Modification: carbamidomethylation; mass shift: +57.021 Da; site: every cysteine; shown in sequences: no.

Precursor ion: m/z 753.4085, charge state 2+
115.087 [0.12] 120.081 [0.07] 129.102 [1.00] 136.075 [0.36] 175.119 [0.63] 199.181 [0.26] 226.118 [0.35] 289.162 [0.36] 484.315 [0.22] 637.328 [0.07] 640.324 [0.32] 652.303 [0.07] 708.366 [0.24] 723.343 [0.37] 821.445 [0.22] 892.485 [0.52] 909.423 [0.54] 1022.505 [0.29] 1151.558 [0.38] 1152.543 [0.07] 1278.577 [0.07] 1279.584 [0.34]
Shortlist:
- LIKELWAFTDNR (secure)
Modified residues: none; Formula: C70H108N18O19; Monoisotopic mass: 1504.8038 Da; Error: -0.9 ppm; Matched intensity: 51%; Bonds covered: 8 of 11; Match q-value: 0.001; Stretches of unproven order: F8-D10
Annotated peaks: [(175.12, "y1"), (909.42, "y7"), (1151.56, "y9"), (723.34, "y6"), (289.16, "y2"), (640.32, "y10²⁺"), (1022.51, "y8"), (199.18, "a2"), (484.32, "b4"), (652.30, "y5"), (120.08, "immonium F")]

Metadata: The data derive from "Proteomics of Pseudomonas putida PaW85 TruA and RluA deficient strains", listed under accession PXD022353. Biological source: Pseudomonas putida KT2440. Sample conditions: strain: PaW85 (KT2440 isogenic); material: whole cells; genotype: wild type; medium: M9 glucose + casamino acids; time: mid-log phase. The peptides result from digestion with trypsin. Instrument of acquisition: LTQ Orbitrap XL.